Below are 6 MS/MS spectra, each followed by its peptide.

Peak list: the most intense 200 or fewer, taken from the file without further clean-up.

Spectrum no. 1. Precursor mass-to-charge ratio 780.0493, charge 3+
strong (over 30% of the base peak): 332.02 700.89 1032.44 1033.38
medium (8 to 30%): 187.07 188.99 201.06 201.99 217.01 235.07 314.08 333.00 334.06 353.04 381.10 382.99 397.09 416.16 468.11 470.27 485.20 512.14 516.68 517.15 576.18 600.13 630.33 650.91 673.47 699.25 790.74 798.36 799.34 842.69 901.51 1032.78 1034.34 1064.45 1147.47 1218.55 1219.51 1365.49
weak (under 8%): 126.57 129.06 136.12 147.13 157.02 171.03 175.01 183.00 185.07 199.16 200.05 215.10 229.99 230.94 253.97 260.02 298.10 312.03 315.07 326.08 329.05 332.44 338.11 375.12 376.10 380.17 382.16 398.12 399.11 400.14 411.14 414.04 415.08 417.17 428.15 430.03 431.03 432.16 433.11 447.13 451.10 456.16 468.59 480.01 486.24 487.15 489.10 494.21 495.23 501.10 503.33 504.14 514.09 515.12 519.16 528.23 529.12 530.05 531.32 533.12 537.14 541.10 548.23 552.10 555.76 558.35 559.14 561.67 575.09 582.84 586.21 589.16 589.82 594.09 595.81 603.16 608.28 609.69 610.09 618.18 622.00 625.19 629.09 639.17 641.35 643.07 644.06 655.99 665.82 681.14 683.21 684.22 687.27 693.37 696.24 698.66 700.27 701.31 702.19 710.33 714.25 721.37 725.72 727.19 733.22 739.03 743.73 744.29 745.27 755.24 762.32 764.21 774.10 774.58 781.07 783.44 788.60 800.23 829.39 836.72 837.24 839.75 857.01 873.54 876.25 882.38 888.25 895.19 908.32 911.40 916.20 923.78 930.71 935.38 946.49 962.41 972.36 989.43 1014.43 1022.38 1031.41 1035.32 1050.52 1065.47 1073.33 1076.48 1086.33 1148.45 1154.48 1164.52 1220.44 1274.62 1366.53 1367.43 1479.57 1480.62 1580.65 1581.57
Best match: SEDISNITLFADPHVVDFYR - 99%
Chemical formula: C106H156N26O34
Theoretical neutral mass: 2337.1277 Da
Protein match: GCN5-related N-acetyltransferase (Tery_1640, Q115B0)
Assigned peaks: [(1032.44, "y8"), (332.02, "b3"), (217.01, "b2"), (517.15, "y8 2+"), (798.36, "y6"), (600.13, "y4"), (1365.49, "y11"), (468.11, "y3-NH3 or y7 2+"), (699.25, "y5"), (1218.55, "y10"), (188.99, "a2"), (314.08, "b3-H2O"), (790.74, "y13 2+"), (485.20, "y3"), (1147.47, "y9"), (935.38, "y7"), (338.11, "y2"), (175.01, "y1"), (700.27, "y5 isotope"), (1366.53, "y11 isotope")]

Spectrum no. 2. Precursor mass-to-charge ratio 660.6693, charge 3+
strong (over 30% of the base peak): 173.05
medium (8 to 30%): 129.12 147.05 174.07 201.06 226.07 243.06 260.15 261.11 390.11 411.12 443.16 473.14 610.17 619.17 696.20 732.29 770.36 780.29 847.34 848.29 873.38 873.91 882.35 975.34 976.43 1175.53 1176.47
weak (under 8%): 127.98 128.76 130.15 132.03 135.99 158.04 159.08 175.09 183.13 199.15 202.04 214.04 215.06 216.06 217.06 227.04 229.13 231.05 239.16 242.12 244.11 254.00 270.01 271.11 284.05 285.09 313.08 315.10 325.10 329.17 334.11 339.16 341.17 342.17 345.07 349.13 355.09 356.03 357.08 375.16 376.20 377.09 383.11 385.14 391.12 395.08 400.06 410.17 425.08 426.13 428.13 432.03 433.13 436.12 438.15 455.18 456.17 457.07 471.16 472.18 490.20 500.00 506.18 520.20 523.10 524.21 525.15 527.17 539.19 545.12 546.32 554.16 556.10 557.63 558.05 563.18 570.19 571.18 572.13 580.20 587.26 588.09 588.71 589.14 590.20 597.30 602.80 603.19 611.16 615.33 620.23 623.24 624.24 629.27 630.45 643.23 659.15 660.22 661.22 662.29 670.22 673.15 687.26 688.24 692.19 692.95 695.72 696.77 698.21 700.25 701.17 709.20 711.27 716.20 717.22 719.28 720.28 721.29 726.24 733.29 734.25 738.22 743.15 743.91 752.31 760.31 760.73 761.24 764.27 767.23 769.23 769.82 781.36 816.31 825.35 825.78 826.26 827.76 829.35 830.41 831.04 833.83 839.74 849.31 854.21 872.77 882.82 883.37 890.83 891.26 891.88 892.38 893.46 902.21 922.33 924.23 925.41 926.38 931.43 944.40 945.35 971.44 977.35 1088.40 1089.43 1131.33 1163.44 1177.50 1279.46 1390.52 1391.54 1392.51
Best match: TVNQFSQSIKDLEDDLK - 99%
Chemical formula: C85H138N22O32
Theoretical neutral mass: 1978.9848 Da
Protein match: Rho termination factor-like (Tery_0149, Q11A30)
Assigned peaks: [(173.05, "a2"), (260.15, "y2"), (243.06, "y2-NH3"), (201.06, "b2"), (147.05, "y1"), (473.14, "y4-NH3"), (129.12, "y1-H2O"), (847.34, "y7"), (975.34, "y8"), (619.17, "y5"), (732.29, "y6"), (443.16, "b4"), (696.20, "y12 2+"), (1175.53, "y10"), (375.16, "y3"), (490.20, "y4"), (620.23, "y5 isotope"), (315.10, "b3")]

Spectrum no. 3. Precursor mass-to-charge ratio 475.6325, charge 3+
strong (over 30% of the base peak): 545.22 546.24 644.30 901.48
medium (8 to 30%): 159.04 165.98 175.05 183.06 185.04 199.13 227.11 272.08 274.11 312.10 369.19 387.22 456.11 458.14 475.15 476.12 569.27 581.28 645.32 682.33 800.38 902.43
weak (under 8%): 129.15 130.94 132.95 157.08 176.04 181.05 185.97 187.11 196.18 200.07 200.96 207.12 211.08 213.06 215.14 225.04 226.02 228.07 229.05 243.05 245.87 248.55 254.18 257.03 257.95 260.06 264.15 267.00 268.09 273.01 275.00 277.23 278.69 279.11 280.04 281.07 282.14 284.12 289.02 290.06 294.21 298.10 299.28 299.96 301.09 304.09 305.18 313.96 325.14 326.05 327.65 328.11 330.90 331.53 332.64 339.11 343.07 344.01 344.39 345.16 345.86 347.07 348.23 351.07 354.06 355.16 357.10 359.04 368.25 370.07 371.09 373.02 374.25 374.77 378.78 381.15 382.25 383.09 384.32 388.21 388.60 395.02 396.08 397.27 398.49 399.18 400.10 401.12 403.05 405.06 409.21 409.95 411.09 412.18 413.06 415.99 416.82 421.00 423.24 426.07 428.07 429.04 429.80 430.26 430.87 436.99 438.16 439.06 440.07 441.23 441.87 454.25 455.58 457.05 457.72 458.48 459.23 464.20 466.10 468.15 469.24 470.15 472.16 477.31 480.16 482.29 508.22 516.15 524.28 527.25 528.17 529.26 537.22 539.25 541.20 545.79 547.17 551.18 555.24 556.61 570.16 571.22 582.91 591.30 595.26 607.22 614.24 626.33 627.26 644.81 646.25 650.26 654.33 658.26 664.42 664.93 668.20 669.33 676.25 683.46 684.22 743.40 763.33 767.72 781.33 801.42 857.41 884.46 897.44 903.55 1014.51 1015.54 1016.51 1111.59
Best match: LISPITGVVSALVR - 99%
Chemical formula: C65H117N17O18
Theoretical neutral mass: 1423.8762 Da
Protein match: YcaO domain-containing protein (Tery_2355, Q112J9)
Assigned peaks: [(545.22, "y5"), (644.30, "y6"), (901.48, "y9"), (458.14, "y4"), (387.22, "y3"), (199.13, "a2"), (800.38, "y8"), (175.05, "y1"), (902.43, "y9 isotope"), (274.11, "y2"), (227.11, "b2"), (682.33, "b7"), (369.19, "y3-H2O"), (801.42, "y8 isotope"), (411.09, "b4"), (524.28, "b5"), (683.46, "b7 isotope"), (1014.51, "y10"), (743.40, "y7"), (388.21, "y3 isotope")]

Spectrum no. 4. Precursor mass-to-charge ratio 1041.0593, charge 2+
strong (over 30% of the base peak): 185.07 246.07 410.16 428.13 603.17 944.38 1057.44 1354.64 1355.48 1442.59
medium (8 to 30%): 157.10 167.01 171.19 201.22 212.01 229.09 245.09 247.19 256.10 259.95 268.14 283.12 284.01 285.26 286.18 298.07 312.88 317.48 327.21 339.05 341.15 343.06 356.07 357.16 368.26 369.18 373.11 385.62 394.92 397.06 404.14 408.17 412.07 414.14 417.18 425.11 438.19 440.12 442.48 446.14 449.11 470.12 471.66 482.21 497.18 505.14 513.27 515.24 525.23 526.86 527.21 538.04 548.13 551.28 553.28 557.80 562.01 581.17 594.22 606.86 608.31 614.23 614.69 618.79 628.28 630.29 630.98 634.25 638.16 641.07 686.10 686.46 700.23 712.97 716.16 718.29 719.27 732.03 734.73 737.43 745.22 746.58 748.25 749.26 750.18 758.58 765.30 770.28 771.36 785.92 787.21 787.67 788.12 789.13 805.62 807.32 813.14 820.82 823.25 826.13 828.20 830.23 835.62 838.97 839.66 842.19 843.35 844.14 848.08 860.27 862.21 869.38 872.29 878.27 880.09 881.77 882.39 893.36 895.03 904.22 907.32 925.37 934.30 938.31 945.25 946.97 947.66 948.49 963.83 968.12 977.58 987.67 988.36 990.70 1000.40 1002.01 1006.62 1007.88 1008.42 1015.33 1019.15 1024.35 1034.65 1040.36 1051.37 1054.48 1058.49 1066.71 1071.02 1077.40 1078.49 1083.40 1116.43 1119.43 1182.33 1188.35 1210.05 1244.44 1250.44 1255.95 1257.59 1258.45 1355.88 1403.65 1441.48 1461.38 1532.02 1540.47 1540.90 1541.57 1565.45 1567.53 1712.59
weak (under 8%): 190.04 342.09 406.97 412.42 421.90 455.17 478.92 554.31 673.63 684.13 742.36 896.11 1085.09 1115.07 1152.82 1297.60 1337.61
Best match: ALAITAVSPSLLPEDLEDAR - 99%
Chemical formula: C91H153N23O32
Theoretical neutral mass: 2080.1052 Da
Protein match: NAD/GMP synthase domain-containing protein (Tery_4689, Q10VS1)
Assigned peaks: [(944.38, "y8"), (1354.64, "y12"), (246.07, "y2"), (603.17, "y5"), (1057.44, "y9"), (185.07, "b2"), (256.10, "b3"), (718.29, "y6"), (945.25, "y8 isotope"), (343.06, "y3-H2O"), (1058.49, "y9 isotope"), (1257.59, "y11"), (700.23, "y6-H2O"), (369.18, "b4"), (513.27, "a6"), (341.15, "a4"), (167.01, "b2-H2O"), (229.09, "y2-NH3"), (157.10, "a2"), (1337.61, "y12-NH3")]

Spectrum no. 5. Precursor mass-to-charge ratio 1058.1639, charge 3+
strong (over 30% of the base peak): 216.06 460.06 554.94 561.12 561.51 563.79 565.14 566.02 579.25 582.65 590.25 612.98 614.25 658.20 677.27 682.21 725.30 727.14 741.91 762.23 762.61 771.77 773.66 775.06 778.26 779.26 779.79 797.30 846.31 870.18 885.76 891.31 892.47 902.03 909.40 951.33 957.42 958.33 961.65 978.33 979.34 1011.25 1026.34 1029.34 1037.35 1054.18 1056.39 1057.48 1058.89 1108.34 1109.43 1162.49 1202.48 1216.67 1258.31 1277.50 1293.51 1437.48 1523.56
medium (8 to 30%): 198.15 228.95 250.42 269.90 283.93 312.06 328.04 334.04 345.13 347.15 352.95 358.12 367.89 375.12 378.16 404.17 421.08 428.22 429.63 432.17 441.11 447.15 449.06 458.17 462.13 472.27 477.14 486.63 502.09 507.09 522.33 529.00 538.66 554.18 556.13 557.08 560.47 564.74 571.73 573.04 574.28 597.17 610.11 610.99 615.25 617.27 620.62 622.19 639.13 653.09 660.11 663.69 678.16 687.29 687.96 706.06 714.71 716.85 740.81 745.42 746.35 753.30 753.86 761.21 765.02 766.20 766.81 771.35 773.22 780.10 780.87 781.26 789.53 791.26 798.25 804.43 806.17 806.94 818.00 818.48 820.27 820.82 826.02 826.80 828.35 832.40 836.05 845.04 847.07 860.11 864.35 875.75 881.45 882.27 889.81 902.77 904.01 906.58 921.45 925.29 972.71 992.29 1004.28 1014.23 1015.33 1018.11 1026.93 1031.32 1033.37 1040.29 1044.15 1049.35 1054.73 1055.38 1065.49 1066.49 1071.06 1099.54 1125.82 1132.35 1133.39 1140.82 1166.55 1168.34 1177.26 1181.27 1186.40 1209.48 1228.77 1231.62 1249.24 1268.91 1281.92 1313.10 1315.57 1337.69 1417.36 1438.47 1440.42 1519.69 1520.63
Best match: KFVTNYQSSFSM(ox)NTDINNSSLTSINSEK - 90%
Chemical formula: C134H210N36O51S
Theoretical neutral mass: 3171.4666 Da
Protein match: Sulfite reductase [ferredoxin] (Tery_3544, Q10YP3)
Assigned peaks: [(778.26, "y7"), (1293.51, "y12"), (677.27, "y6"), (590.25, "y5 or b5"), (779.26, "y7 isotope"), (891.31, "y8"), (978.33, "y9"), (1202.48, "b10"), (347.15, "a3"), (345.13, "y3-H2O"), (458.17, "b4-H2O"), (753.30, "b6"), (881.45, "b7"), (864.35, "b7-NH3"), (678.16, "y6 isotope"), (375.12, "b3"), (358.12, "b3-NH3"), (477.14, "y4"), (1065.49, "y10")]

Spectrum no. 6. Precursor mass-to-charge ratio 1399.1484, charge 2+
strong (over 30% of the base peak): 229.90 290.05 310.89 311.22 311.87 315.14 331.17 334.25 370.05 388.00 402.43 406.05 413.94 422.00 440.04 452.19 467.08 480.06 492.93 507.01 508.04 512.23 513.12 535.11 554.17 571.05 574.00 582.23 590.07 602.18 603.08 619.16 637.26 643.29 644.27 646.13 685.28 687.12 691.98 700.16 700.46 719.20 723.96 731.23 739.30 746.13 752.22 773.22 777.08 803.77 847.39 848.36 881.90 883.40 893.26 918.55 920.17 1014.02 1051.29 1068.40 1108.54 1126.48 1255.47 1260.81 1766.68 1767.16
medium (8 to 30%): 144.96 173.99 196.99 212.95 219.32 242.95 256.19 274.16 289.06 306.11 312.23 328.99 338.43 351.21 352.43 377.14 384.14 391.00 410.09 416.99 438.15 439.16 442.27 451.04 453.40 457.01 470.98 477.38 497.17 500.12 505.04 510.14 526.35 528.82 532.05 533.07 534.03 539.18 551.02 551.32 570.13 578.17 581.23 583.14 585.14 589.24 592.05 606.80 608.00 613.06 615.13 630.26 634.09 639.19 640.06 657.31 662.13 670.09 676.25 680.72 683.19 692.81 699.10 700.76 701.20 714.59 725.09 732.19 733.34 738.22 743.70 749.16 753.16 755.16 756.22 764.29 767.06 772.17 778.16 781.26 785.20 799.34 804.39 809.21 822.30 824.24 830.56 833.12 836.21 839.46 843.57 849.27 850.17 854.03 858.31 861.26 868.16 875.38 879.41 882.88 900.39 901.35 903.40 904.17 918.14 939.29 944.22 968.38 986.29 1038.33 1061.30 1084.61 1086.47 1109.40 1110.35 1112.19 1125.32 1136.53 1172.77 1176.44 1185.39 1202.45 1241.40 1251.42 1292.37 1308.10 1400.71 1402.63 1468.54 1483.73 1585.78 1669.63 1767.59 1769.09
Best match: YM(ox)EEEYGIPWVEFNFFGPSQIAK - 90%
Chemical formula: C133H181N27O38S
Theoretical neutral mass: 2796.2782 Da
Protein match: Nitrogenase protein alpha chain (nifD, O84929)
Assigned peaks: [(847.39, "y8"), (700.46, "y7"), (440.04, "b3"), (1108.54, "y10"), (331.17, "y3"), (848.36, "y8 isotope"), (643.29, "y6"), (1255.47, "y11"), (310.89, "b2"), (1766.68, "y15"), (551.02, "b4-H2O"), (1109.40, "y10 isotope"), (918.14, "b7"), (861.26, "b6"), (1483.73, "y13")]

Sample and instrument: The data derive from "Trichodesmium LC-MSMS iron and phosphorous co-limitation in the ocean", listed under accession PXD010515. Taxonomy: Trichodesmium erythraeum IMS101. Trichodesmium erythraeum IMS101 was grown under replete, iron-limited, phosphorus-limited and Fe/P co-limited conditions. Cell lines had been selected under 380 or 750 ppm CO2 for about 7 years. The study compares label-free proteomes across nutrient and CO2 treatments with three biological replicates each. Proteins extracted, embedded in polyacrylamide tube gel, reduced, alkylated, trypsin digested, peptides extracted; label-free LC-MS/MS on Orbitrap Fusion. Conditions of this sample: strain: IMS101. Protein digestion was performed with trypsin. The instrument in this experiment was Orbitrap Fusion. The fragment scans are low resolution (about ±0.5 m/z).